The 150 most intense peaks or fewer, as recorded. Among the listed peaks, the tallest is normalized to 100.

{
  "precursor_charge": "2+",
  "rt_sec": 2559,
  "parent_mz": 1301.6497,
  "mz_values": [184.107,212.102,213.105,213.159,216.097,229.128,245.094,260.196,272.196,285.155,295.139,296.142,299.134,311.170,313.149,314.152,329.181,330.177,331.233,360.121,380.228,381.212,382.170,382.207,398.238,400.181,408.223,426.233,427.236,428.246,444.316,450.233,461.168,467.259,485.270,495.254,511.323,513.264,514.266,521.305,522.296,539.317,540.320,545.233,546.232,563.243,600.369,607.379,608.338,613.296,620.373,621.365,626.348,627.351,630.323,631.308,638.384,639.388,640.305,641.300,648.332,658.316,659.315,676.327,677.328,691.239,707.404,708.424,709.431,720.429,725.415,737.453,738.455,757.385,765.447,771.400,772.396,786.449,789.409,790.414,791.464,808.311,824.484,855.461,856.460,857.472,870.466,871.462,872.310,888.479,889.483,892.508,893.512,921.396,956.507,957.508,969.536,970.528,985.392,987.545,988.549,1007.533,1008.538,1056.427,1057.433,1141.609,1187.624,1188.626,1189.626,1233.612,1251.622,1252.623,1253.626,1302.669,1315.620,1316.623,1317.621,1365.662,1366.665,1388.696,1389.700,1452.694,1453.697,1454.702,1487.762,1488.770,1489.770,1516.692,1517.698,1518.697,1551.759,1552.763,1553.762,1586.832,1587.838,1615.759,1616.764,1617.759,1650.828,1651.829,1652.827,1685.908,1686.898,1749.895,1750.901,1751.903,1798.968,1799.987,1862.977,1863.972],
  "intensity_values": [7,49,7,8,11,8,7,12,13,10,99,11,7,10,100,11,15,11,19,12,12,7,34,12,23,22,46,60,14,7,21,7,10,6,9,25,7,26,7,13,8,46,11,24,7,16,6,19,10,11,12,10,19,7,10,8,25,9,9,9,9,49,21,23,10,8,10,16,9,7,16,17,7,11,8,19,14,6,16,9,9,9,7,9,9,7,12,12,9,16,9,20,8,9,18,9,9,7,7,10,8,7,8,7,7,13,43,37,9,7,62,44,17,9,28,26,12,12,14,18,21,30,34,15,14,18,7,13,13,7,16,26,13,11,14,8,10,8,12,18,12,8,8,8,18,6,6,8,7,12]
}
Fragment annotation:
260.196	y2
331.233	y3
444.316	y4
607.379	y5
708.424	y6
855.461	y7
956.507	y8
1315.620	y11
658.316	y11++
1516.692	y13
1615.759	y14
563.243	b5
676.327	b6
789.409	b7
888.479	b8
987.545	b9
791.464	y7-CH4SO
892.508	y8-CH4SO
1007.533	y9-CH4SO
1251.622	y11-CH4SO
1365.662	y12-CH4SO
1452.694	y13-CH4SO
1551.759	y14-CH4SO
1650.828	y15-CH4SO
1749.895	y16-CH4SO
1862.977	y17-CH4SO
545.233	b5-H2O
771.400	b7-H2O
870.466	b8-H2O
969.536	b9-H2O
648.332	a6
546.232	b5-H2O M+1
677.328	b6 M+1
709.431	y6 M+1
790.414	b7 M+1
856.460	y7 M+1
871.462	b8-H2O M+1
889.483	b8 M+1
893.512	y8-CH4SO M+1
957.508	y8 M+1
988.549	b9 M+1
1008.538	y9-CH4SO M+1
1252.623	y11-CH4SO M+1
1253.626	y11-CH4SO M+2
1316.623	y11 M+1
1317.621	y11 M+2
1366.665	y12-CH4SO M+1
1453.697	y13-CH4SO M+1
1454.702	y13-CH4SO M+2
1517.698	y13 M+1
1518.697	y13 M+2
1552.763	y14-CH4SO M+1
1553.762	y14-CH4SO M+2
1616.764	y14 M+1
1617.759	y14 M+2
1651.829	y15-CH4SO M+1
1652.827	y15-CH4SO M+2
1863.972	y17-CH4SO M+1
Sequence: YSPNTIIVVVSNPM(ox)DTM(ox)TYLALK [99%]
Error: -8.5 ppm | Intensity explained: 40% | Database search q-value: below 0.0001 | Protein match: Malate dehydrogenase (mdh, A5FHP3) | Organism: Flavobacterium johnsoniae | Measured neutral mass: 2601.285 Da | Residues the ladder does not order: Y1-T5, S11-N12, P13-D15, L22-K23

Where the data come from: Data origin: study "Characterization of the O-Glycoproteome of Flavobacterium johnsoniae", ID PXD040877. This one is from Flavobacterium johnsoniae UW101. Digestion was done with trypsin. Acquired on Orbitrap Fusion Lumos.